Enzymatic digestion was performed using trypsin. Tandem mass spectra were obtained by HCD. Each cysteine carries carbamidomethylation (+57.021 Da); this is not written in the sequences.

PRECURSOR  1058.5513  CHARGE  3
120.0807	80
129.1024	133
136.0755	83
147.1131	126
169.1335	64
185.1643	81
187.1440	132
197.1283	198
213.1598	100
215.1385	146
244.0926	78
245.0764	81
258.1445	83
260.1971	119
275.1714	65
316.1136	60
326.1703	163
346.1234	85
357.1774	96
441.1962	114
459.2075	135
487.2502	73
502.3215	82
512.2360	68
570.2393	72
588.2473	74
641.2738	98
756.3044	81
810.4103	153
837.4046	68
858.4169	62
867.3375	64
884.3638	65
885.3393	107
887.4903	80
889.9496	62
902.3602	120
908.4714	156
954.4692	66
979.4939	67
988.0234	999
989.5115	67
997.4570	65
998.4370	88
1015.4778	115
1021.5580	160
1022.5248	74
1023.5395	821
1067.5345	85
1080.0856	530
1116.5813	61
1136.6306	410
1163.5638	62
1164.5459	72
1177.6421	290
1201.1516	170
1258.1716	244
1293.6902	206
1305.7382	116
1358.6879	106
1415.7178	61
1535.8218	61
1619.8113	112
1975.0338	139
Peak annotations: 147.1131 (y1 +K) | 260.1971 (y2 +I) | 187.1440 (y3^2 +I) | 502.3215 (y4 +E) | 908.4714 (y7 +NYE) | 1021.5580 (y8 +I) | 1177.6421 (y10 +GV) | 1305.7382 (y11 +K) | 889.9496 (y15^2) | 1975.0338 (y17 +PV) | 988.0234 (y17^2) | 1023.5395 (y18^2 +A) | 1080.0856 (y19^2 +L) | 1136.6306 (y20^2 +L) | 1201.1516 (y21^2 +E) | 1258.1716 (y22^2 +N) | 1293.6902 (y23^2 +A) | 1415.7178 (y25^2 +DE) | 215.1385 (b2 +LT) | 459.2075 (b4 +ED) | 588.2473 (b5 +E) | 902.3602 (b8 +ANE) | 129.1024 (y1-H2O) | 979.4939 (y17-NH3^2) | 197.1283 (b2-H2O) | 326.1703 (b3-H2O) | 441.1962 (b4-H2O) | 570.2393 (b5-H2O) | 641.2738 (b6-H2O) | 756.3044 (b7-NH3) | 884.3638 (b8-H2O) | 885.3393 (b8-NH3) | 997.4570 (b9-H2O) | 998.4370 (b9-NH3) | 185.1643 (internal VI-CO) | 213.1598 (internal VI) | 244.0926 (internal NE) | 245.0764 (internal ED) | 316.1136 (internal DEA) | 346.1234 (internal TED) | 357.1774 (internal NEL) | 136.0755 (Y immonium)
Leading candidate: LTEDEANELLAPVEDTQKGVINYEEIIK (90%)
Modified residues: none; Formula: C139H225N33O51; Calculated monoisotopic mass: 3172.6027 Da; Error: +9.2 ppm; Observed mass: 3172.632 Da; Order not fixed by the main ion series: L1-T2, P12-V13, E14-Q17, G19-V20, N22-E24